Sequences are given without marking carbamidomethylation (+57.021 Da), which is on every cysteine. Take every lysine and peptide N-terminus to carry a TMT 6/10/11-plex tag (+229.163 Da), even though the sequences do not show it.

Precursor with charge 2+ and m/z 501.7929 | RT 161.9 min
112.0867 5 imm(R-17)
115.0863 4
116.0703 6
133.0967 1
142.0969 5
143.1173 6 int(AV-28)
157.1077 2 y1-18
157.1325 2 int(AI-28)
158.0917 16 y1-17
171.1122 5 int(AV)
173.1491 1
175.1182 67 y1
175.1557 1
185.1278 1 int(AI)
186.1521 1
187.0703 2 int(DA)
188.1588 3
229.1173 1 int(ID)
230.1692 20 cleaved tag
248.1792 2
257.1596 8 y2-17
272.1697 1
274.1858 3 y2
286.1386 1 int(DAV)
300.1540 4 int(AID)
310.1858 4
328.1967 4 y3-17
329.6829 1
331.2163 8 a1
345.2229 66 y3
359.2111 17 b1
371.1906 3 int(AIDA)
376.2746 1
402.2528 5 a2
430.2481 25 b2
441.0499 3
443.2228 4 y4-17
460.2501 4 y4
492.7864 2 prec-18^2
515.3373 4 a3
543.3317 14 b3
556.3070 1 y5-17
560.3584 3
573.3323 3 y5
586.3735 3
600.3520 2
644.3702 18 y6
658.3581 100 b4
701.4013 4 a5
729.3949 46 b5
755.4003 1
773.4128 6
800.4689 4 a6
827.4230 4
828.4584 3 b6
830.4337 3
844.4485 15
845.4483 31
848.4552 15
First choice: EAIDAVR
Assignment confidence: secure
Could also be: none
PTMs: only the fixed ones; Calculated mass: 1001.5708 Da; Precursor error: +0.4 ppm; Intensity explained: 80%; Cleavages seen: 6 of 6; Protein: Pentacotripeptide-repeat region of PRORP domain-containing protein (CHLRE_01g068012v5, A0A2K3E8H3); Position in protein: 206-212; Measured neutral mass: 1001.571 Da; Order taken from the database: none

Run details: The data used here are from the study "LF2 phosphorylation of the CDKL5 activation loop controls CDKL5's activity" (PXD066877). Source organism: Chlamydomonas reinhardtii. Enzymatic digestion was performed using trypsin. The peptide ions were fragmented by HCD.